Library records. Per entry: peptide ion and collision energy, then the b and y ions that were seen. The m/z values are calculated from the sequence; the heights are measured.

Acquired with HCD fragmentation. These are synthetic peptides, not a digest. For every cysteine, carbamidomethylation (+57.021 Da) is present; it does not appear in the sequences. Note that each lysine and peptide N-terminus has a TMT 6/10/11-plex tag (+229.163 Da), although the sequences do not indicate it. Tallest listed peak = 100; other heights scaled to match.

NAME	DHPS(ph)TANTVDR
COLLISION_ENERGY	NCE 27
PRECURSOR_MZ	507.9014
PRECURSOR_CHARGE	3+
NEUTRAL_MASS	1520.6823
mz;norm. int. %;Annotation
175.119;12;y1
241.632;3;b2^2+
290.146;2;y2
345.197;9;b1
373.657;3;b4^2+
389.214;3;y3
459.700;5;b6^2+
482.256;100;b2
490.262;7;y4
516.721;6;b7^2+
520.724;85;y9^2+
604.305;15;y5
674.293;6;b10^2+
675.342;9;y6
776.390;6;y7
943.388;2;y8

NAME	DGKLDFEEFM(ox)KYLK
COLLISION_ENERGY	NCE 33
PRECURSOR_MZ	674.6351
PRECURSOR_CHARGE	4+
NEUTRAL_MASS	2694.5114
mz;norm. int. %;Annotation
345.197;18;b1
376.276;12;y1
436.784;6;b4^2+
489.360;12;y2
494.297;100;b5^2+
505.344;6;y4^2+
632.353;12;b7^2+
652.423;12;y3
696.874;18;b8^2+
854.973;6;y9^2+

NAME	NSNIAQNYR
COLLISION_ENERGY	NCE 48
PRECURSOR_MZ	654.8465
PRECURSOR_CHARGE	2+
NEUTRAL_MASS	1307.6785
mz;norm. int. %;Annotation
175.119;55;y1
338.182;45;y2
344.213;26;b1
431.245;22;b2
452.225;6;y3
545.288;100;b3
580.284;5;y4
651.321;13;y5
658.372;34;b4
729.409;23;b5
764.405;5;y6
857.468;7;b6
878.448;5;y7
965.480;5;y8

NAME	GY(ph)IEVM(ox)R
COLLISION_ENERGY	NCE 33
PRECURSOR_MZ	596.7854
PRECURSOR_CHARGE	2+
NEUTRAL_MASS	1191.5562
mz;norm. int. %;Annotation
175.119;100;y1
287.192;9;b1
322.154;11;y2
421.223;16;y3
530.221;11;b2
643.305;16;b3
772.348;45;b4
871.416;27;b5
1018.452;4;b6

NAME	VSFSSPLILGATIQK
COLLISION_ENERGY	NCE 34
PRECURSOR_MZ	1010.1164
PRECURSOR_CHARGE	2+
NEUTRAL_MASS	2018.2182
mz;norm. int. %;Annotation
329.239;73;b1
376.276;62;y1
416.271;41;b2
504.334;56;y2
563.339;42;b3
617.418;29;y3
641.918;4;y10^2+
650.371;55;b4
718.466;35;y4
737.403;100;b5
789.503;19;y5
802.485;3;y13^2+
834.456;2;b6
846.525;95;y6
947.540;54;b7
959.609;81;y7
1060.624;66;b8
1072.693;23;y8
1173.708;39;b9
1185.777;4;y9
1230.729;12;b10
1282.830;69;y10
1301.767;17;b11
1369.862;22;y11
1402.814;11;b12
1456.894;20;y12
1515.898;7;b13
1603.962;6;y13
1643.957;5;b14
1690.994;17;y14

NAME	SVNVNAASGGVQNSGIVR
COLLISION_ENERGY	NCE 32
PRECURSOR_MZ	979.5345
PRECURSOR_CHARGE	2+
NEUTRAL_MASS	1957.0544
mz;norm. int. %;Annotation
175.119;58;y1
274.187;5;y2
317.202;69;b1
387.271;3;y3
416.271;60;b2
444.293;11;y4
530.314;100;b3
531.325;25;y5
629.382;67;b4
645.368;13;y6
743.425;59;b5
773.426;14;y7
814.462;52;b6
872.495;7;y8
885.499;55;b7
929.516;12;y9
972.531;29;b8
986.538;35;y10
1029.553;8;b9
1073.570;53;y11
1086.574;16;b10
1144.607;56;y12
1185.642;25;b11
1215.644;47;y13
1313.701;15;b12
1329.687;99;y14
1427.744;6;b13
1428.755;33;y15
1514.776;3;b14
1542.798;51;y16
1571.797;4;b15
1641.867;24;y17
1684.882;7;b16
1783.950;14;b17

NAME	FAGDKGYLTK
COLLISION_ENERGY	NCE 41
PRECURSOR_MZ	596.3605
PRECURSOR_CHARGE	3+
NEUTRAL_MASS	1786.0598
mz;norm. int. %;Annotation
376.276;49;y1
377.239;57;b1
448.276;27;b2
477.323;61;y2
489.295;11;b5^2+
505.297;12;b3
517.805;14;b6^2+
584.379;75;y6^2+
590.407;39;y3
599.337;37;b7^2+
620.324;100;b4
641.892;17;y7^2+
655.879;18;b8^2+
670.403;21;y8^2+
705.922;38;y9^2+
753.471;20;y4
810.492;40;y5
1034.604;4;b6
1197.667;4;b7
1310.751;2;b8